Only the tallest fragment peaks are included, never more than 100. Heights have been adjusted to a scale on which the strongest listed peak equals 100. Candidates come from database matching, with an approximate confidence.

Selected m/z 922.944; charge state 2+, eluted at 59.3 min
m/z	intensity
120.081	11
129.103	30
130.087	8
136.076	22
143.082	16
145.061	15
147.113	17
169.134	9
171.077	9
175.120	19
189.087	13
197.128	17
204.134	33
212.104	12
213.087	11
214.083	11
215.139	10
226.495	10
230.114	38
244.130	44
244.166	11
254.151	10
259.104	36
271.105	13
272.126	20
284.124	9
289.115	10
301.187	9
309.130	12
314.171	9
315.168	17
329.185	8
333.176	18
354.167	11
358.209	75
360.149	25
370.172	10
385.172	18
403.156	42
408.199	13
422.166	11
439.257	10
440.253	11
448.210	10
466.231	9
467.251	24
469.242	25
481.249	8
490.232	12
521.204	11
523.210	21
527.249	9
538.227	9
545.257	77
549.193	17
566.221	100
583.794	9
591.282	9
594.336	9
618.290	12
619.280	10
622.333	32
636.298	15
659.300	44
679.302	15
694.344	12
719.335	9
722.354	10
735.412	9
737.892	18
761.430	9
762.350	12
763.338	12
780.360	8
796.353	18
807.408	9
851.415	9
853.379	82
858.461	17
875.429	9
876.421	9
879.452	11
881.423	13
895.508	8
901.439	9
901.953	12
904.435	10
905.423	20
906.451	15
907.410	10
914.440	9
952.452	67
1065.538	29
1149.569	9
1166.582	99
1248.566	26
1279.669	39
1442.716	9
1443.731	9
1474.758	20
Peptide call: (+43.01)-TSGNYITIVGHNPDEGK, 90%
PTMs: carbamylation on the N-terminus; Theoretical neutral mass: 1843.8701 Da; Share of listed intensity explained: 56%; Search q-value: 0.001; From protein: 60S ribosomal protein L2 (RPL2, A0ABP0B1L6); Position in protein: 129-145; Neutral mass: 1843.873 Da; Residues the ladder does not order: none
Annotation:
y1-H2O 129.10
y1-NH3 130.09
imm Y 136.08
b1 145.06
y1 147.11
int. IT-H2O 197.13
y2 204.13
int. NP 212.10
int. PD 213.09
b2-H2O 214.08
int. IT 215.14
int. SGN 259.10
b3-H2O 271.11
b3 289.12
int. GHN 309.13
y3-H2O 315.17
y3 333.18
b4 403.16
int. VGHN 408.20
int. SGNY 422.17
y4 448.21
y5-H2O 527.25
a5 538.23
y5 545.26
b5-NH3 549.19
b5 566.22
y11 2+ 583.79
y6 659.30
b6 679.30
b7-H2O 762.35
b7-NH3 763.34
b7 780.36
y7 796.35
y15 2+ 807.41
y8 853.38
b8-H2O 875.43
b8-NH3 876.42
parent-NH3 2+ 914.44
y9 952.45
y10 1065.54
y11-NH3 1149.57
y11 1166.58
y12 1279.67
y13 1442.72
y13 M+1 1443.73

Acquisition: Biological source: Sporothrix sp. Protease: trypsin. These are HCD spectra acquired on Orbitrap Exploris 480.